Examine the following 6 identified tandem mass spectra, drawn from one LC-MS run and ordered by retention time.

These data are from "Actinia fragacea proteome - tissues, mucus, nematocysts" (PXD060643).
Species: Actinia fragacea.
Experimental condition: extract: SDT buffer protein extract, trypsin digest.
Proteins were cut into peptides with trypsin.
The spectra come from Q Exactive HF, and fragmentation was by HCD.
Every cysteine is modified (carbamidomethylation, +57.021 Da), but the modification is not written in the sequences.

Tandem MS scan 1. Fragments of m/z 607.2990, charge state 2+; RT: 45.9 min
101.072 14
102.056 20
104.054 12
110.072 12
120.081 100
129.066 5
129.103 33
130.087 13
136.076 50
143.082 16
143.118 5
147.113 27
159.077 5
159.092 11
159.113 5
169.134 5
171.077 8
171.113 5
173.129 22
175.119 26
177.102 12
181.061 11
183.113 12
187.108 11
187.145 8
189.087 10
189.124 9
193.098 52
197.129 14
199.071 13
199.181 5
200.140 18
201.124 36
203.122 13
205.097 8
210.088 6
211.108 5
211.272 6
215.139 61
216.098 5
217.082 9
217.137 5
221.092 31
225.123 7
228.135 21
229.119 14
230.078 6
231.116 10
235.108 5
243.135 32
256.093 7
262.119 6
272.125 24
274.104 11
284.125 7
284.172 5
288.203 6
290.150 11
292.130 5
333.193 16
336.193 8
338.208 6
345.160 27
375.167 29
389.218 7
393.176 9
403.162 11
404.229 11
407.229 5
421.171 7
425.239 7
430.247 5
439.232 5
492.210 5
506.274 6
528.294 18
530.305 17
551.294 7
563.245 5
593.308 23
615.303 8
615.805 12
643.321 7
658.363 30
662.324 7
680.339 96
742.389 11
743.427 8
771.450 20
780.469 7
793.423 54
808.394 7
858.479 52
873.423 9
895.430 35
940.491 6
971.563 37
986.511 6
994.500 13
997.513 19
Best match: ESGFISSSMLR
Chance of being right: 0.99
Alternatives: nothing close
Monoisotopic mass: 1212.5809 Da
Stretches of unproven order: E1-S2, S8-M9
Fragment matches: 102.056 (a1+), 104.054 (imm M), 120.081 (imm F), 175.119 (y1+), 189.087 (a2+), 199.071 (b2-H2O+), 217.082 (b2+), 256.093 (b3-H2O+), 274.104 (b3+), 288.203 (y2+), 292.130 (internal-SGF), 393.176 (a4+), 403.162 (b4-H2O+), 421.171 (b4+), 506.274 (y4+), 593.308 (y5+), 662.324 (y6-H2O+), 680.339 (y6+), 793.423 (y7+), 940.491 (y8+), 997.513 (y9+)

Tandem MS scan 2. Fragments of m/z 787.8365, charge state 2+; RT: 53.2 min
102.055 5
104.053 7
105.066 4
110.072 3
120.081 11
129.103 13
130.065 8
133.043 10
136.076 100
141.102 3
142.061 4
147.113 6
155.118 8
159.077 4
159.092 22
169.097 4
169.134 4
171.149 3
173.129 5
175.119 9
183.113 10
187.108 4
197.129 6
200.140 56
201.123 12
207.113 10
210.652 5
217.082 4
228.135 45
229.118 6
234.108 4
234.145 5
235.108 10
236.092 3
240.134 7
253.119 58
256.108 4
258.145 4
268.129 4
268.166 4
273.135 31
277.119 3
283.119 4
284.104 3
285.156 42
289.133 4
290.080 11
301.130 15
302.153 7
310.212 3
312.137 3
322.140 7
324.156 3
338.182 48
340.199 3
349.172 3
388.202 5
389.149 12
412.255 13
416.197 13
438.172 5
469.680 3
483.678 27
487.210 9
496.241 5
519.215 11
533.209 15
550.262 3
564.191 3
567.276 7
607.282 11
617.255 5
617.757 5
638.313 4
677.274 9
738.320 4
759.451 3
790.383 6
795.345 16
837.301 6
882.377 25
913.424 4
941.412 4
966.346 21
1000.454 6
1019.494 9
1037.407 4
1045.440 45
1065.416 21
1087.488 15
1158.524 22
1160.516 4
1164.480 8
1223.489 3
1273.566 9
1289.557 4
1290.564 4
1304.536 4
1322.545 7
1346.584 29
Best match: CKDCLCEVVSAYA
Chance of being right: 0.99
Alternatives: nothing close
Monoisotopic mass: 1573.6575 Da
Stretches of unproven order: C1-K2, D3-C4, Y12-A13
Fragment matches: 102.055 (imm E), 133.043 (a1+), 136.076 (imm Y), 235.108 (y2-H2O+), 240.134 (internal-VSA-H2O), 253.119 (y2+), 258.145 (internal-VSA), 289.133 (b2+), 322.140 (internal-SAY), 324.156 (y3+), 389.149 (internal-DCL), 483.678 (b7++), 533.209 (b8++), 564.191 (b4+), 617.255 (b10-H2O++), 617.757 (b10-H2O++ isotope), 677.274 (b5+), 837.301 (b6+), 966.346 (b7+), 1065.416 (b8+), 1164.480 (b9+), 1304.536 (b11-H2O+), 1322.545 (b11+)

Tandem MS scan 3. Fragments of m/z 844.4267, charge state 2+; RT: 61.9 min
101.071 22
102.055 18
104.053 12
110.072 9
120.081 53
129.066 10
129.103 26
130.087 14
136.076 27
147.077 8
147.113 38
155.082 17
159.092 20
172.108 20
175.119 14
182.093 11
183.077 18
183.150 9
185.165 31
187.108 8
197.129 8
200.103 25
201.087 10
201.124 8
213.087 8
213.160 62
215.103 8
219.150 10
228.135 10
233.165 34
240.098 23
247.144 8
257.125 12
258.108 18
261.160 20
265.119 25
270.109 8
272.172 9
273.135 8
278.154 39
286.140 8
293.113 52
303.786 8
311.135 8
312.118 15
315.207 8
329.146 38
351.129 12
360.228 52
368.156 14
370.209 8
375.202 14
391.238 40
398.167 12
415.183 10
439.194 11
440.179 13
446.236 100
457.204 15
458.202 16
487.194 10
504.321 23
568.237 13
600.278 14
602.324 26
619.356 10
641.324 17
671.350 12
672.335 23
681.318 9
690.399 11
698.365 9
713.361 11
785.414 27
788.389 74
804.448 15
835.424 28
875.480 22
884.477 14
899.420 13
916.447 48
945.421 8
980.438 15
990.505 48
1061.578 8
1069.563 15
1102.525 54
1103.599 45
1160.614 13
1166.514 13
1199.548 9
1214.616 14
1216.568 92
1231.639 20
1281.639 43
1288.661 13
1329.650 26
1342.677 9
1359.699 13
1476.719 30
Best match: QAEQQLDANWILMK
Chance of being right: 0.99
Alternatives: nothing close
Monoisotopic mass: 1686.8399 Da
Stretches of unproven order: Q1-A2
Fragment matches: 101.071 (a1+), 102.055 (imm E), 104.053 (imm M), 129.103 (y1-H2O+), 130.087 (y1-NH3+), 147.113 (y1+), 159.092 (imm W), 172.108 (a2+), 182.093 (b2-H2O+), 183.077 (b2-NH3+), 200.103 (b2+), 278.154 (y2+), 311.135 (b3-H2O+), 312.118 (b3-NH3+), 329.146 (b3+), 370.209 (internal-QQL), 391.238 (y3+), 439.194 (b4-H2O+), 440.179 (b4-NH3+), 457.204 (b4+), 487.194 (internal-DANW), 504.321 (y4+), 568.237 (b5-NH3+), 671.350 (y11-H2O++), 681.318 (b6-NH3+), 690.399 (y5+), 804.448 (y6+), 835.424 (prec-H2O++), 875.480 (y7+), 980.438 (b9-H2O+), 990.505 (y8+), 1103.599 (y9+), 1166.514 (b10-H2O+), 1214.616 (y10-NH3+), 1231.639 (y10+), 1342.677 (y11-NH3+), 1359.699 (y11+)

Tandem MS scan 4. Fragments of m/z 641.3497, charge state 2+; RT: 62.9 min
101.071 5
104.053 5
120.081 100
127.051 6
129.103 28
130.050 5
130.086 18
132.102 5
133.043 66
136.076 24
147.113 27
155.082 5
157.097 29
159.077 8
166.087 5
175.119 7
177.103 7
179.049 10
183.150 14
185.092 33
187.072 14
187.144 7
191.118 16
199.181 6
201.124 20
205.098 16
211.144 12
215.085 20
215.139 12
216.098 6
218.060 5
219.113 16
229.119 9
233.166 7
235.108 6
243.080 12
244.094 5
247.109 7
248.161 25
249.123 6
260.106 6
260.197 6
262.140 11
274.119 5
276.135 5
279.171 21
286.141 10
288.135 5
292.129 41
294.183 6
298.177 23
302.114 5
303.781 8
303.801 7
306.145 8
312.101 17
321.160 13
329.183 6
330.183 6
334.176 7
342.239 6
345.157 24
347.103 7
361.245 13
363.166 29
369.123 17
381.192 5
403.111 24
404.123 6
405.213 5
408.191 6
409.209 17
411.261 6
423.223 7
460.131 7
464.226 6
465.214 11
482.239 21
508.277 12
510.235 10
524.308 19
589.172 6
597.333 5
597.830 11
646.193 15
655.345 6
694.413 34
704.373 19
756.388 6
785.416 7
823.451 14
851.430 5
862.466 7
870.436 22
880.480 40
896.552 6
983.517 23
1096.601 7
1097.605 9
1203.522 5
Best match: SPLLNTFVFDK picked at isotope +1
Chance of being right: 0.99
Alternatives: nothing close
Monoisotopic mass: 1279.6812 Da
Stretches of unproven order: none
Fragment matches: 120.081 (imm F), 129.103 (y1-H2O+), 130.086 (y1-NH3+), 147.113 (y1+), 157.097 (a2+), 185.092 (b2+), 262.140 (y2+), 298.177 (b3+), 329.183 (internal-LNT), 345.157 (internal-NTF-H2O), 363.166 (internal-NTF), 409.209 (y3+), 411.261 (b4+), 508.277 (y4+), 597.333 (y10++), 597.830 (y10++ isotope), 655.345 (y5+), 756.388 (y6+), 870.436 (y7+), 983.517 (y8+), 1096.601 (y9+), 1097.605 (y9+ isotope)

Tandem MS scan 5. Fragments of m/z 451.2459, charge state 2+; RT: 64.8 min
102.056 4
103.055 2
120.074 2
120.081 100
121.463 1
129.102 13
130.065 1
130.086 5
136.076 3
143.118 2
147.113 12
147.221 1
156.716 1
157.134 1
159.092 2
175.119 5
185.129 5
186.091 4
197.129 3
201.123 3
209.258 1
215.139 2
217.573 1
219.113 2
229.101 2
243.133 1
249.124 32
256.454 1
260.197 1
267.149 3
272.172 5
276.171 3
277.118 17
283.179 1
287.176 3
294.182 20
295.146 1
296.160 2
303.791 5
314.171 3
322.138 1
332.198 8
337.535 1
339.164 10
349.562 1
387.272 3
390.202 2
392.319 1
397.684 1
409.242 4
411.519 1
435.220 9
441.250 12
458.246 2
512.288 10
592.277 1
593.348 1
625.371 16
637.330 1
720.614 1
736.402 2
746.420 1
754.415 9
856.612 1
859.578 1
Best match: FELAFFK
Chance of being right: 0.99
Alternatives: nothing close
Monoisotopic mass: 900.4745 Da
Stretches of unproven order: none
Fragment matches: 102.056 (imm E), 120.081 (imm F), 129.102 (y1-H2O+), 130.086 (y1-NH3+), 147.113 (y1+), 157.134 (internal-LA-CO), 185.129 (internal-LA), 215.139 (internal-EL-CO), 219.113 (internal-AF), 243.133 (internal-EL), 249.124 (a2+), 267.149 (internal-FF-CO), 276.171 (y2-H2O+), 277.118 (b2+), 294.182 (y2+), 295.146 (internal-FF), 296.160 (internal-ELA-H2O), 314.171 (internal-ELA), 332.198 (internal-LAF), 390.202 (b3+), 441.250 (y3+), 512.288 (y4+), 625.371 (y5+), 736.402 (y6-H2O+), 754.415 (y6+)

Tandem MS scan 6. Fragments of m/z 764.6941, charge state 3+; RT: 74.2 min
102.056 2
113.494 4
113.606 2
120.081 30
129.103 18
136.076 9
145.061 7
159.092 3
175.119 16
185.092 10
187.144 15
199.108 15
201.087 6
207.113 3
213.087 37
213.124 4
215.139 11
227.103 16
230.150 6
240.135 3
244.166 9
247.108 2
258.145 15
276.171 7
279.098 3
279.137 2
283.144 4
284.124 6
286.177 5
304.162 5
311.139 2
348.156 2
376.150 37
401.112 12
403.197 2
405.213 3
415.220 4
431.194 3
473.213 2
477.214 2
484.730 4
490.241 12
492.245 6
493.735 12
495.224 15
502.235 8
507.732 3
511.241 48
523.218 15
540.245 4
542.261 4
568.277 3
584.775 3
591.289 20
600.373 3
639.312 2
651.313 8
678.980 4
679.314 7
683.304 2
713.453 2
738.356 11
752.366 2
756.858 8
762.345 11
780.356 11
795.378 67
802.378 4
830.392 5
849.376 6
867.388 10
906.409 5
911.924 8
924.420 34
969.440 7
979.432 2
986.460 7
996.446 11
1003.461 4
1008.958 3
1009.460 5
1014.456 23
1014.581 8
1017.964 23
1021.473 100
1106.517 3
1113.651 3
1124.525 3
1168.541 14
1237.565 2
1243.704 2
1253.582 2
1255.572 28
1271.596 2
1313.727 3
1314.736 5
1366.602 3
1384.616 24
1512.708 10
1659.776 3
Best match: SGIPDYFKESFPEGFTWER
Chance of being right: 0.99
Alternatives: nothing close
Monoisotopic mass: 2291.0535 Da
Stretches of unproven order: S1-G2
Fragment matches: 102.056 (imm E), 120.081 (imm F), 136.076 (imm Y), 145.061 (b2+), 159.092 (imm W), 175.119 (y1+), 185.092 (internal-PD-CO), 199.108 (internal-PE-CO), 213.087 (internal-PD), 227.103 (internal-PE), 230.150 (a3+), 240.135 (b3-H2O+), 258.145 (b3+), 276.171 (internal-FK), 279.098 (internal-DY), 283.144 (internal-YF-CO), 284.124 (internal-PEG), 304.162 (y2+), 311.139 (internal-YF), 376.150 (internal-PDY), 405.213 (internal-FKE), 431.194 (internal-FPEG), 473.213 (y3-NH3+), 490.241 (y3+), 492.245 (internal-FKES), 502.235 (y8-H2O++), 511.241 (y8++), 523.218 (internal-PDYF), 568.277 (internal-YFKE), 584.775 (y9++), 591.289 (y4+), 651.313 (internal-PDYFK), 678.980 (y16+++), 679.314 (y16+++ isotope), 738.356 (y5+), 752.366 (a7+), 756.858 (y12++), 762.345 (b7-H2O+), 780.356 (b7+), 795.378 (y6+), 830.392 (y13++), 906.409 (y7-H2O+), 911.924 (y14++), 924.420 (y7+), 969.440 (y15++), 1003.461 (y8-H2O+), 1008.958 (y16-H2O++), 1009.460 (y16-NH3++), 1017.964 (y16++), 1021.473 (y8+), 1106.517 (b10-H2O+), 1124.525 (b10+), 1168.541 (y9+), 1237.565 (y10-H2O+), 1253.582 (b11-H2O+), 1255.572 (y10+), 1271.596 (b11+), 1366.602 (y11-H2O+), 1384.616 (y11+), 1512.708 (y12+), 1659.776 (y13+)